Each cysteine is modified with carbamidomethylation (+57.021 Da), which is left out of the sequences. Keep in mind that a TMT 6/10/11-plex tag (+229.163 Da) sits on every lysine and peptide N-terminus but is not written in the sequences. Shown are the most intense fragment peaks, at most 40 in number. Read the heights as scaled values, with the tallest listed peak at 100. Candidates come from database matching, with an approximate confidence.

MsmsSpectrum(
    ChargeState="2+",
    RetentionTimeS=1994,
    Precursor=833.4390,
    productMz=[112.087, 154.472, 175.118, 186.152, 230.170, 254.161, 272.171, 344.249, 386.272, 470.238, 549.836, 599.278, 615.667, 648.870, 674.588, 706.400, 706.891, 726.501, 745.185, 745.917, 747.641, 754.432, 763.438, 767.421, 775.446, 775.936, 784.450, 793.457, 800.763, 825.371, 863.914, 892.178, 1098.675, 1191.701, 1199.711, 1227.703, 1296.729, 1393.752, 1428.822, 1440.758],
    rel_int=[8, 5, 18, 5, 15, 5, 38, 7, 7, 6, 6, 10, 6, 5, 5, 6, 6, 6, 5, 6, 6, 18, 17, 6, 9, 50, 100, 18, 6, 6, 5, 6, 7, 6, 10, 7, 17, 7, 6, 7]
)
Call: RKPEEES(ph)PR [0.99]
Mods: phosphorylation on S7; Monoisotopic mass: 1664.8653 Da; Bonds covered: 5 of 8; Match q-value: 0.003; From protein: Nuclear autoantigenic sperm protein (NASP, P49321); Residues: 720-728; Taxon: Homo sapiens; Residues the ladder does not order: K2-E5
Assigned peaks: 112.087 [Imm-R-NH3] | 175.118 [y1] | 230.170 [tag ion] | 254.161 [y2-H2O] | 272.171 [y2] | 386.272 [b1] | 470.238 [y4-H3PO4] | 549.836 [b5²⁺] | 599.278 [y5-H3PO4] | 648.870 [b7-H3PO4²⁺] | 726.501 [b2-NH3] | 784.450 [precursor-H3PO4²⁺] | 825.371 [y7-H3PO4] | 1199.711 [a6] | 1227.703 [b6] | 1296.729 [b7-H3PO4]

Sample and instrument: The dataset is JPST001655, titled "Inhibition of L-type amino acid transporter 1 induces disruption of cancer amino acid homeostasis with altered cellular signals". The sample was taken from Homo sapiens. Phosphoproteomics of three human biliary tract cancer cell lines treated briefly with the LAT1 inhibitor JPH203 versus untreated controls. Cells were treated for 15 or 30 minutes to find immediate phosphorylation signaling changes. The digest was prepared with trypsin. Tandem mass spectra were obtained on Q Exactive.